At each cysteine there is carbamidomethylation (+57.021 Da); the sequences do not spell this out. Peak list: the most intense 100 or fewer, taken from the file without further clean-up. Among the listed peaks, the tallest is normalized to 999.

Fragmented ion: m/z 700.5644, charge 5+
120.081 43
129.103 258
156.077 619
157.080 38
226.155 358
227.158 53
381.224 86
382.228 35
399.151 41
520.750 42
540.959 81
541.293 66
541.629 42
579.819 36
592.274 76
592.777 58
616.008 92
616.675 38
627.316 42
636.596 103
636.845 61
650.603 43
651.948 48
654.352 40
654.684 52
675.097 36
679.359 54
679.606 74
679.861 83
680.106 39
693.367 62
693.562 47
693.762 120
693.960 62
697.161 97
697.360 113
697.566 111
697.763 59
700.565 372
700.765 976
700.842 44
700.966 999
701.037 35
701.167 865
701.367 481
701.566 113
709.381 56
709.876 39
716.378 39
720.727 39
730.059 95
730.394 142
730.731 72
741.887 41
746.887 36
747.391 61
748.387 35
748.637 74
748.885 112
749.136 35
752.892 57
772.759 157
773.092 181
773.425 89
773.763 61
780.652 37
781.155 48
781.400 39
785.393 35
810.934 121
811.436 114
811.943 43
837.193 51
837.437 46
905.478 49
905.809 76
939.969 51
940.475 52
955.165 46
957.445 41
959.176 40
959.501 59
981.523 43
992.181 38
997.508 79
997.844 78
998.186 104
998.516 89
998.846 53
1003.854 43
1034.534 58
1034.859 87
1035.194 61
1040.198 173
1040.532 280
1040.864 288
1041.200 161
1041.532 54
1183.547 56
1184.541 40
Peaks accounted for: 156.077 -> y1 +H, 381.224 -> y3 +PK, 785.393 -> y6 +FEQ, 957.445 -> y8 +GD, 1183.547 -> y10 +PE, 592.274 -> y10(2+), 939.969 -> y16(2+), 520.750 -> b8(2+), 746.887 -> b12(2+), 810.934 -> b13(2+) +K, 540.959 -> b13(3+), 616.008 -> b15(3+) +PK, 654.352 -> b16(3+) +D, 730.059 -> b18(3+) +NL, 772.759 -> b19(3+) +K, 905.478 -> b23(3+), 997.508 -> b25(3+) +FE, 1040.198 -> b26(3+) +Q, 697.161 -> p-NH3(5+), 700.565 -> p(5+), 399.151 -> internal PEGD, 120.081 -> imm. F, 157.080 -> y1 iso1, 382.228 -> y3 iso1, 541.293 -> b13(3+) iso1, 541.629 -> b13(3+) iso2, 592.777 -> y10(2+) iso1, 654.684 -> b16(3+) iso1, 697.360 -> p-NH3(5+) iso1, 697.566 -> p-NH3(5+) iso2, 697.763 -> p-NH3(5+) iso3, 700.765 -> p(5+) iso1, 700.966 -> p(5+) iso2, 701.167 -> p(5+) iso3, 730.394 -> b18(3+) iso1, 730.731 -> b18(3+) iso2, 747.391 -> b12(2+) iso1, 773.092 -> b19(3+) iso1, 773.425 -> b19(3+) iso2, 773.763 -> b19(3+) iso3, 811.436 -> b13(2+) iso1, 811.943 -> b13(2+) iso2, 905.809 -> b23(3+) iso1, 940.475 -> y16(2+) iso1, 997.844 -> b25(3+) iso1, 998.186 -> b25(3+) iso2, 998.516 -> b25(3+) iso3, 1040.532 -> b26(3+) iso1, 1040.864 -> b26(3+) iso2, 1041.200 -> b26(3+) iso3, 1184.541 -> y10 iso1
Likeliest peptide: DEWRPAERPVQKKPKDNLKPEGDFEQPKH
Reliability: 90%
Elemental formula: C155H240N46O47
Calculated mass: 3497.7804 Da
Mass error: +1.5 ppm
Share of listed intensity explained: 68%
Backbone bonds with an ion: 12 of 28
Source protein: Titin isoform X1 (LOC113495447, A0A7E5VNR1)
Measured neutral mass: 3497.786 Da
Order taken from the database: D1-R8, P9-K12, P14-K15, N17-L18, P20-E21, G22-D23, F24-E25, P27-K28

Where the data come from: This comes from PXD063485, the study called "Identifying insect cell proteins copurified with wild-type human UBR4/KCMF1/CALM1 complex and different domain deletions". Sample: Trichoplusia ni. Sample conditions: strain: High Five cells; material: purified recombinant human UBR4/KCMF1/CALM1 complex with copurified insect proteins; extract: HisTrap affinity and size-exclusion purification. Proteolytic enzyme: Asp-N. The spectra come from Orbitrap Exploris 480, and fragmentation was by HCD.